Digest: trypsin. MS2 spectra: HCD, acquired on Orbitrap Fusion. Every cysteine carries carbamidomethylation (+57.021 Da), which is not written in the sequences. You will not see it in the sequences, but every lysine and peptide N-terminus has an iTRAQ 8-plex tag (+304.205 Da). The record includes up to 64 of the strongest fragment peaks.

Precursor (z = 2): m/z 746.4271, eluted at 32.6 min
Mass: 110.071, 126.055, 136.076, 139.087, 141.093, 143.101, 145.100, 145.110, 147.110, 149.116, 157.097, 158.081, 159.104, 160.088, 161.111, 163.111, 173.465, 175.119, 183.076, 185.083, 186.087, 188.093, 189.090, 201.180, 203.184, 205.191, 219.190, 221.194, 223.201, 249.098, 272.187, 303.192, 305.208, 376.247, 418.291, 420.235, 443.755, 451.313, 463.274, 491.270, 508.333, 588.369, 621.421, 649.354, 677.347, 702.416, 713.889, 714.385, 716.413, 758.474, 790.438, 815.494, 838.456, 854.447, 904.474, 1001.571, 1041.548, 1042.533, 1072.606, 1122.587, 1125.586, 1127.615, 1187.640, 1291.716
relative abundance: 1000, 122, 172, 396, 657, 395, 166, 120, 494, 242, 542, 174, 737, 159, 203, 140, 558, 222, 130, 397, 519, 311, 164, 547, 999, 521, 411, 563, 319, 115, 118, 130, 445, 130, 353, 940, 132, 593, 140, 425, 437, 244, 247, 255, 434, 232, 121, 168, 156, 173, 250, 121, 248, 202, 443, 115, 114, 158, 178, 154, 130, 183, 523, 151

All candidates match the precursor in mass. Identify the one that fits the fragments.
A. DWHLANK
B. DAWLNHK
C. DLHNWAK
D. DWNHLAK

Which one? B, DAWLNHK. b and y ion matches: 4 for A, 11 for B, 4 for C and 4 for D.

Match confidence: very high, 99%
Assigned peaks:
  110.071 imm. H
  420.235 b1+
  451.313 y1+
  305.208 whole tag
  904.474 b5+
  677.347 b3+
  491.270 b2+
  649.354 a3+
  790.438 b4+
  588.369 y2+
  702.416 y3+
  1072.606 y6+
  463.274 a2+
  815.494 y4+
  1001.571 y5+